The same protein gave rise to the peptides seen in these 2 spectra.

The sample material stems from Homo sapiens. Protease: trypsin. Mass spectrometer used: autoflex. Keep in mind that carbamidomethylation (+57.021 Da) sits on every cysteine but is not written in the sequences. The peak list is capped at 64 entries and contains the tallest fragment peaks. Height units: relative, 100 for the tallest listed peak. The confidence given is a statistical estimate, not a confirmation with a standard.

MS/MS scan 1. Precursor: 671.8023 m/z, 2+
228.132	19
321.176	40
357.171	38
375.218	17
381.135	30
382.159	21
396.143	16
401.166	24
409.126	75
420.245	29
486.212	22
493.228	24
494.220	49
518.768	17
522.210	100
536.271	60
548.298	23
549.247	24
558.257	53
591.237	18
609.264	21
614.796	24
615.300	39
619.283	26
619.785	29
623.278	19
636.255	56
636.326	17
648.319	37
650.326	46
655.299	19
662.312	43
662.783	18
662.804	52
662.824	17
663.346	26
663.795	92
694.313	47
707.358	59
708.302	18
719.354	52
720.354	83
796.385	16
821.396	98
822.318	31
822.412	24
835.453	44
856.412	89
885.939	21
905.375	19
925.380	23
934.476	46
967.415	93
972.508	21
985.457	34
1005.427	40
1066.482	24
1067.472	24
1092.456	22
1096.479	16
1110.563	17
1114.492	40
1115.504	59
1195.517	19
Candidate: [Glu->pyro-Glu]-ECHLNADTVSSK
How sure: 0.90
Next best: nothing close
Interpreted peaks: {"321.176": "y3", "381.135": "a3", "409.126": "b3", "420.245": "y4", "522.210": "b4", "536.271": "y10^2+", "619.283": "y6-17", "636.255": "b5", "636.326": "y6", "662.804": "precursor-18^2+", "707.358": "y7", "821.396": "y8", "822.318": "b7", "934.476": "y9", "1092.456": "b10-17"}

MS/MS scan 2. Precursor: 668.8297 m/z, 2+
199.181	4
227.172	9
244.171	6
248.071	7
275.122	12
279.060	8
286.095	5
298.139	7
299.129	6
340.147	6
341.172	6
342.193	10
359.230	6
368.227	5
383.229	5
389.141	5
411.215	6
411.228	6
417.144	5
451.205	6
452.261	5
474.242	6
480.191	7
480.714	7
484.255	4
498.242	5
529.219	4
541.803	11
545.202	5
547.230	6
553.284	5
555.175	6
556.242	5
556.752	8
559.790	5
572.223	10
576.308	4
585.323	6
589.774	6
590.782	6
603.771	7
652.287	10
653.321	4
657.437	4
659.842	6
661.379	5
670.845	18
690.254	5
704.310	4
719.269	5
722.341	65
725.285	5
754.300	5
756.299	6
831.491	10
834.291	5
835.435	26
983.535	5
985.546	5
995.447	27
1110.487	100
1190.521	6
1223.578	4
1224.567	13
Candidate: ILDCLSNYNPK
How sure: 0.99
Next best: nothing close
Interpreted peaks: {"199.181": "a2", "227.172": "b2", "498.242": "y8^2+", "547.230": "y9-17^2+", "603.771": "y10-17^2+", "722.341": "y6", "835.435": "y7", "995.447": "y8", "1110.487": "y9", "1223.578": "y10"}

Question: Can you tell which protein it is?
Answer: AP-2 complex subunit beta (AP2B1, P63010).

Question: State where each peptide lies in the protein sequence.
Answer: ILDCLSNYNPK (222-232), ECHLNADTVSSK (856-867).

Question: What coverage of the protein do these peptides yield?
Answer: In residues: 23 of 937, or 2%.